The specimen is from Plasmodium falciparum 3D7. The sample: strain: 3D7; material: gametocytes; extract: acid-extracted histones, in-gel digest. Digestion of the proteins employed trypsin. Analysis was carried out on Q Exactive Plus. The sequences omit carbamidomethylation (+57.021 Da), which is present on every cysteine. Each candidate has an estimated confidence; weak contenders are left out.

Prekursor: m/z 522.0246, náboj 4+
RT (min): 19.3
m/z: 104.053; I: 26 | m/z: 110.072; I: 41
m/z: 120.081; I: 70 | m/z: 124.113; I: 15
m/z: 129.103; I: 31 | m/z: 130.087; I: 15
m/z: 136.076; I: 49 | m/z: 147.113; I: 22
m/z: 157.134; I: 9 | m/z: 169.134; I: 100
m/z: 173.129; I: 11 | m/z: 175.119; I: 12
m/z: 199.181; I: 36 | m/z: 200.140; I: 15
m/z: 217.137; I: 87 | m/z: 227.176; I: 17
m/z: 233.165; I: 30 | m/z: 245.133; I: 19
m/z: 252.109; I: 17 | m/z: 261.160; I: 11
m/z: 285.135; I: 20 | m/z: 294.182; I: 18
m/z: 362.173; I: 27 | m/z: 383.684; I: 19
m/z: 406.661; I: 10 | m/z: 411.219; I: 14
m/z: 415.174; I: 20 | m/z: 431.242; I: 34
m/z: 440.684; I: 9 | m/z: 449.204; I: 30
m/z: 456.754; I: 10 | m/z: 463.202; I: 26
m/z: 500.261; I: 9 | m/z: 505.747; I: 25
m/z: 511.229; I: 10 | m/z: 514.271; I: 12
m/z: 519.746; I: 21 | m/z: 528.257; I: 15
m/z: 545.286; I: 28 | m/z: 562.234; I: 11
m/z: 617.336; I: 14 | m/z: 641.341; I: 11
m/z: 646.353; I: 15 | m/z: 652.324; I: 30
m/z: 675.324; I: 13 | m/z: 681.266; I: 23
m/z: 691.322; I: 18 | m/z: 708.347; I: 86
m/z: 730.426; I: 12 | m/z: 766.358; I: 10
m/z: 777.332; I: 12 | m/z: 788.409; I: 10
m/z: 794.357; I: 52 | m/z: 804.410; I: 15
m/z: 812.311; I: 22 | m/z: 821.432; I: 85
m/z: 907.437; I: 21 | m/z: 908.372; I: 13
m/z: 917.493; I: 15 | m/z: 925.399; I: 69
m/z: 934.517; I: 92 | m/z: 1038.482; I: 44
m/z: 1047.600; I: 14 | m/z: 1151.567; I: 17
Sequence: IMNNNHSNIIIIYNHFK (99%)
PTMs: none
Precursor mass error: +3.2 ppm
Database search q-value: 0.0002
Protein: ATP synthase subunit gamma (PF3D7_1311300, Q8I6T7)
Residues: 185-201
Organism: Plasmodium falciparum
Residues whose order the peaks leave open: I1-M2, N3-N8
What each peak is: {"y7": 934.517, "a2": 217.137, "y5": 708.347, "y6": 821.432, "imm F": 120.081, "b8": 925.399, "imm Y": 136.076, "b9": 1038.482, "imm H": 110.072, "int II-28": 199.181, "y3": 431.242, "y1-18": 129.103, "y4": 545.286, "b8^2": 463.202, "imm M": 104.053, "y1": 147.113, "b9^2": 519.746, "int YNH": 415.174, "int HF": 285.135, "b2": 245.133, "y5-17": 691.322, "y2": 294.182, "int NH": 252.109, "int II": 227.176, "b10": 1151.567, "y7-17": 917.493, "y4-17": 528.257, "y6-17": 804.410, "y1-17": 130.087, "y8": 1047.600, "y6^2": 411.219, "b8-17": 908.372, "b9-17^2": 511.229}